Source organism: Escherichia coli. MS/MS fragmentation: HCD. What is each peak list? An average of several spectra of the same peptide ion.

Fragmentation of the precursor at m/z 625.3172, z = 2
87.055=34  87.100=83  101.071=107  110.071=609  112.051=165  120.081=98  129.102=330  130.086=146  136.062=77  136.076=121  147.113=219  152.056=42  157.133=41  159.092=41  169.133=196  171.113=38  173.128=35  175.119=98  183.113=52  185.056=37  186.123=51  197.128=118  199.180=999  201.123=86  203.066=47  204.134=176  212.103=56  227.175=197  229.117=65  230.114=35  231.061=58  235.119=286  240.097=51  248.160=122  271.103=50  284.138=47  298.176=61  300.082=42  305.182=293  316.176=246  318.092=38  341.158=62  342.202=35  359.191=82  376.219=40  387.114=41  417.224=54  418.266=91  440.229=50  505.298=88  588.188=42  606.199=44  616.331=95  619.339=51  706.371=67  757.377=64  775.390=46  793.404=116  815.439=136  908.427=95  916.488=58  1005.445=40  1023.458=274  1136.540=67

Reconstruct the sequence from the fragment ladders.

Precursor neutral mass is 1248.620 Da (m/z 625.3172, charge state 2+).

y series read C-terminus first; origin at water plus a proton (19.018):
y1 147.113: +128.095 = K
y2 204.134: +57.021 = G
y3 305.182: +101.048 = T
y4 418.266: +113.084 = L/I
y5 505.298: +87.032 = S
y6 619.339: +114.041 = N
y7 706.371: +87.032 = S
y8 793.404: +87.033 = S
y9 908.427: +115.023 = D
y10 1023.458: +115.031 = D
y11 1136.540: +113.082 = L/I
The last y ion falls 113.09 short of MH+, which corresponds to L/I

Take a proton (1.007) as the start and read the b series from the N-terminus:
b2 227.175: +226.168 = a gap consistent with L/I + L/I
b3 342.202: +115.027 = D

The peptide ILDDSSNSLTGK is the match, with a theoretical mass of 1248.620 Da. The steps do not tell L from I, so the letters chosen there are not shown by the ladders.

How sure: very strong
Explained peaks: {"Imm-N": 87.055, "y1-H2O": 129.102, "y1-NH3": 130.086, "y1": 147.113, "int. SL-CO": 173.128, "int. SL-H2O": 183.113, "int. DS-H2O": 185.056, "y2-H2O": 186.123, "a2": 199.180, "int. SL": 201.123, "int. DS": 203.066, "y2": 204.134, "b2": 227.175, "int. LD": 229.117, "int. DD": 231.061, "int. DDS-H2O": 300.082, "y3": 305.182, "int. DDS": 318.092, "b3": 342.202, "int. SLTG": 359.191, "y4": 418.266, "y5": 505.298, "y6": 619.339, "y7": 706.371, "y8-H2O": 775.390, "y8": 793.404, "y9": 908.427, "y10-H2O": 1005.445, "y10": 1023.458, "y11": 1136.540}